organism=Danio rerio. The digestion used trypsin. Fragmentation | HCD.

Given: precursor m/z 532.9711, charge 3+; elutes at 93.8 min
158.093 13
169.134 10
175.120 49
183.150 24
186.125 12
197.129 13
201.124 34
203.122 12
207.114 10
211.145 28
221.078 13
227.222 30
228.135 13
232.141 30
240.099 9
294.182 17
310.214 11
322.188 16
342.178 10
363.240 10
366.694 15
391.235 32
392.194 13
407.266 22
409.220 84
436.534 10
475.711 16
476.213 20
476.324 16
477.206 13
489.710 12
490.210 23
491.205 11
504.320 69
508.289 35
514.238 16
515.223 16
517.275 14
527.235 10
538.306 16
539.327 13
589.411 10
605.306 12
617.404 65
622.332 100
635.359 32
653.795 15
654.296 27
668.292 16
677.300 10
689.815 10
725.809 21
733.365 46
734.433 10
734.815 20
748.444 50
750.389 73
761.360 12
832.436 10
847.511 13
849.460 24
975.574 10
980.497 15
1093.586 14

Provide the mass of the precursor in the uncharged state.
1595.891 Da, where the mass equals 3 times (m/z − 1.00728).

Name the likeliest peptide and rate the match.
IPPPVIMVQNVSFR, confident, 99%

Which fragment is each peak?
622.33 = y(5)+, 409.22 = y(3)+, 750.39 = y(6)+, 504.32 = b(5)+, 617.40 = b(6)+, 748.44 = b(7)+, 175.12 = y(1)+, 733.37 = y(6)-NH3+, 508.29 = y(4)+, 635.36 = int. PPPVIM, 391.24 = int. PPPV, 211.15 = b(2)+, 849.46 = y(7)+, 183.15 = a(2)+, 407.27 = int. PPVI, 294.18 = int. PPV, 476.32 = a(5)+, 322.19 = y(2)+, 538.31 = int. PPVIM, 980.50 = y(8)+, 366.69 = y(6)-H2O++, 1093.59 = y(9)+, 158.09 = y(1)-NH3+, 392.19 = y(3)-NH3+, 847.51 = b(8)+, 197.13 = int. PV, 228.14 = int. VQ, 605.31 = y(5)-NH3+, 310.21 = int. PVI, 975.57 = b(9)+, 169.13 = int. PV-CO, 342.18 = int. VQN, 589.41 = a(6)+, 832.44 = y(7)-NH3+

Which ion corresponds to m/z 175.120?
The ion y(1)+ accounts for m/z 175.120: the last residue (R), charge 1+.

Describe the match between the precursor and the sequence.
Calc. m/z 532.9692, error +3.6 ppm.